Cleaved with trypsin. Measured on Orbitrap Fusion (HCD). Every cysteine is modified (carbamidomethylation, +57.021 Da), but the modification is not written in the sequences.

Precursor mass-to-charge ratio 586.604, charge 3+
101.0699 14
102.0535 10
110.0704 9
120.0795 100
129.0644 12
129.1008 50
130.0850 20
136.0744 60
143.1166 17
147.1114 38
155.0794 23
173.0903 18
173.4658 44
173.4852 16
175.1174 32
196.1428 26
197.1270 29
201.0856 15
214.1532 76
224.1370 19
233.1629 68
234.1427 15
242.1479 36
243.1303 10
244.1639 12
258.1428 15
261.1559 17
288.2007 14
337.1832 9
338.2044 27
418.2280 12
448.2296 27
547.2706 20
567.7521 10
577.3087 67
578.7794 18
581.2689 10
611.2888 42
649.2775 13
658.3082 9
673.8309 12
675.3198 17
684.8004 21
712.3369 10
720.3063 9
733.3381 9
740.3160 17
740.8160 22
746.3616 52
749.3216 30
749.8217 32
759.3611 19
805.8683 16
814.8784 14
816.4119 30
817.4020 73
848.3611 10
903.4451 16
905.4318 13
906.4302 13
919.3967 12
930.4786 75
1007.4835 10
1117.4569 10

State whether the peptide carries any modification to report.
No, none.

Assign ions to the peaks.
147.1114,y1 +K
234.1427,y2 +S
720.3063,y6
905.4318,y8 +GK
567.7521,y10 2+ +ND
649.2775,y11 2+ +Y
684.8004,y12 2+ +A
749.3216,y13 2+ +E
805.8683,y14 2+ +L
261.1559,b2 +FL
129.1008,y1-H2O
130.0850,y1-NH3
173.0903,y3-H2O 2+
1117.4569,y10-NH3
740.3160,y13-H2O 2+
740.8160,y13-NH3 2+
233.1629,a2
101.0699,imm. Q
102.0535,imm. E
120.0795,imm. F
136.0744,imm. Y
749.8217,y13 2+ iso1
906.4302,y8 iso1

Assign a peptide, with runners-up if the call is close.
FLEAYNDGKQNDESK
How sure: 99%
Close rivals: none found
Further peaks fit a co-eluting peptide: QILAAQEAAEK (2+), giving b2 242.1479, y4 418.2280, y5 547.2706, y7 746.3616, y8 817.4020, y9 930.4786